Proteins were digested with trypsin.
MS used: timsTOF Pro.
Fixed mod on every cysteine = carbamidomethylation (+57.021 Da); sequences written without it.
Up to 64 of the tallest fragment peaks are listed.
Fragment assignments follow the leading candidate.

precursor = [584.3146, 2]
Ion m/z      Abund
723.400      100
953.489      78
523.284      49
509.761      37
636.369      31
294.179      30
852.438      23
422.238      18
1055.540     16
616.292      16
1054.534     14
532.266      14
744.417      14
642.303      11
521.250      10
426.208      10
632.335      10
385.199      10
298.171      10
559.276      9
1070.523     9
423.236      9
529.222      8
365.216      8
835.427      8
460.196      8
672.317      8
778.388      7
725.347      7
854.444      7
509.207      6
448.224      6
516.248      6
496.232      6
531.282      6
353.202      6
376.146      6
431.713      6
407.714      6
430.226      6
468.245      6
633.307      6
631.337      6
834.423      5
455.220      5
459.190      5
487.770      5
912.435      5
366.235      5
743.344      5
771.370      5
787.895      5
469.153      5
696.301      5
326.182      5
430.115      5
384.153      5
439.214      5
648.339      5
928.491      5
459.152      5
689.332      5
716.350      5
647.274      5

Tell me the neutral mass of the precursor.
Subtract 1.00728 from the m/z and multiply the result by 2: 1166.615 Da.

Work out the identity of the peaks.
y2 +FK: 294.179
y3 +A: 365.216
y4 +G: 422.238
y5 +T: 523.284
y6 +I: 636.369
y7 +S: 723.400
y8 +E: 852.438
y9 +T: 953.489
y10 +T: 1054.534
y7-18^2+: 353.202
y8-18: 834.423
y9-18^2+: 468.245
b3-18: 298.171
y10 isotope: 1055.540

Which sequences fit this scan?
LTTESITGAFK
Confidence: firm, 99%

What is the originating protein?
Lumican (LOC113065501, A0A6P6M7K7, Carassius auratus), residues 177 to 187 (shared; other genes: 9).

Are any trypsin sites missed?
Count: 0.

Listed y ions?
y2, y3, y4, y5, y6, y7, y8, y9 and y10.